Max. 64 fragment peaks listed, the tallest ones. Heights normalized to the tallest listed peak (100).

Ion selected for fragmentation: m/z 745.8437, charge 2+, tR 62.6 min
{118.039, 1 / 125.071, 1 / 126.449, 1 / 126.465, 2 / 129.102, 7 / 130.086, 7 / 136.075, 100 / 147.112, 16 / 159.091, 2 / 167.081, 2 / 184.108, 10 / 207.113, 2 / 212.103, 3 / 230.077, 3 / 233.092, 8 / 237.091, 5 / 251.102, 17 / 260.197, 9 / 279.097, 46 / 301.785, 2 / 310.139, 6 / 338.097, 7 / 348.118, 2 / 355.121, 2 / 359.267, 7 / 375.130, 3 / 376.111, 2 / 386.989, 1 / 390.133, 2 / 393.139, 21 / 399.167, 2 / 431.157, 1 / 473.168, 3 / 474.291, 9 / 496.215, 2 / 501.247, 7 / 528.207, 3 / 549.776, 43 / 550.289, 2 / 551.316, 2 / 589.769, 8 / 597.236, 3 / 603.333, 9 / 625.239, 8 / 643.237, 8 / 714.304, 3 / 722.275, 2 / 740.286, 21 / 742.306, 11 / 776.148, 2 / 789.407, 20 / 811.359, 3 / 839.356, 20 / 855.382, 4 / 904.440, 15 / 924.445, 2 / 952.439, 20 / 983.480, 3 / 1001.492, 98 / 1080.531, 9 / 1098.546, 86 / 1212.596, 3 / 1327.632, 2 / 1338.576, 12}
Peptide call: YDNPPDWEDVIK [0.99]
PTMs: none | Precursor error: +0.2 ppm | Explained intensity: 82% | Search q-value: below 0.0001 | Protein match: ABC transporter domain-containing protein (SMACR_02792, A0A8S8ZVH1) | Protein positions: 36-47 | Taxon: Sordaria macrospora | Neutral mass: 1489.673 Da
Interpreted peaks: 136.08 = immonium Y, 1001.49 = y(8), 1098.55 = y(9), 279.10 = b(2), 549.78 = y(9) 2+, 393.14 = b(3), 740.29 = int PPDWED, 789.41 = y(6), 251.10 = a(2), 147.11 = y(1), 904.44 = y(7), 742.31 = int PDWEDV, 184.11 = int NP-CO, 474.29 = y(4), 260.20 = y(2), 603.33 = y(5), 1080.53 = y(9)-H2O, 643.24 = int PDWED, 501.25 = y(8) 2+, 359.27 = y(3), 130.09 = y(1)-NH3, 129.10 = y(1)-H2O, 310.14 = int PPD, 473.17 = b(4)-NH3, 212.10 = int NP, 375.13 = b(3)-H2O, 983.48 = y(8)-H2O, 230.08 = int DN, 1212.60 = y(10), 528.21 = int PDWE, 376.11 = b(3)-NH3, 496.22 = int PPDW, 159.09 = immonium W, 399.17 = int PDW, 431.16 = int DWE

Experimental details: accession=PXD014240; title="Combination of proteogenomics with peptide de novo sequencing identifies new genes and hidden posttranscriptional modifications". The biological material was derived from Sordaria macrospora. Sample details: strain: R19027 (wild type); genotype: wild type; genome: PRJNA391581; material: mycelium; time: 7 days; medium: BMM liquid medium; method: trypsin digestion, pH 8. The proteins had been digested by trypsin.